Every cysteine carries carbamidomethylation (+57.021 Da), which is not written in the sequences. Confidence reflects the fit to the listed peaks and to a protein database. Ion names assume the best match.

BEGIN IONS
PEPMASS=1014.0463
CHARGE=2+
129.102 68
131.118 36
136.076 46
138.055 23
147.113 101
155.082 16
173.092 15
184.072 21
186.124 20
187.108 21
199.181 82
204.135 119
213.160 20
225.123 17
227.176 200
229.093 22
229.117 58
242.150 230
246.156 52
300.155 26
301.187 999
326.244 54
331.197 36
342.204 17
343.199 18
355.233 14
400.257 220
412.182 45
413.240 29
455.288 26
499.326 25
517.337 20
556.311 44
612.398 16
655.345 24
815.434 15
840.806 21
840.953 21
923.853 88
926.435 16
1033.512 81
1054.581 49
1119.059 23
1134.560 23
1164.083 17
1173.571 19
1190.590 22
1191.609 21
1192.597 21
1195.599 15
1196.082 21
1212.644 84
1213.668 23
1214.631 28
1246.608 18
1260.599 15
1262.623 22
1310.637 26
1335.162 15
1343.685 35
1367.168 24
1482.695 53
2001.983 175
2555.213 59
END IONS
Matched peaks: y1 +K 147.113, y2 +G 204.135, y3 +P 301.187, y4 +V 400.257, y5 +V 499.326, y11 1054.581, b2 +IL 227.176, b3 +V 326.244, b4 +E 455.288, b8 815.434, y1-18 129.102, y2-18 186.124, y2-17 187.108, a2 199.181, int(PG) 155.082, int(LV) 213.160, int(GGN) 229.093, int(VE) 229.117, int(VEA) 300.155, int(LVE) 342.204, int(LVEA) 413.240
Assignment: ILVEAGTMGTGGNVDIVVPGK
How sure: 0.99
Other candidates: n/a
Chemical formula: C88H151N23O29S; Precursor mass error: +0.6 ppm; Matched intensity: 57%; Backbone bonds with an ion: 10 of 20; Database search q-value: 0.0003; Protein match: Ubiquitin-like 1-activating enzyme E1A (Tb09.211.3610, Q38DE8); Protein positions: 671-691; Observed mass: 2026.078 Da; Order not fixed by the main ion series: A5-M8, G9-T10, G11-I16

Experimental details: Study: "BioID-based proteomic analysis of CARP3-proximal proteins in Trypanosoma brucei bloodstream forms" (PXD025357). Derived from Trypanosoma brucei. Recorded for this sample: material: cells; time: bloodstream form. For digestion, trypsin was used. Instrument | Q Exactive. Fragment peaks have been charge-reduced to 1+ wherever their charge could be determined.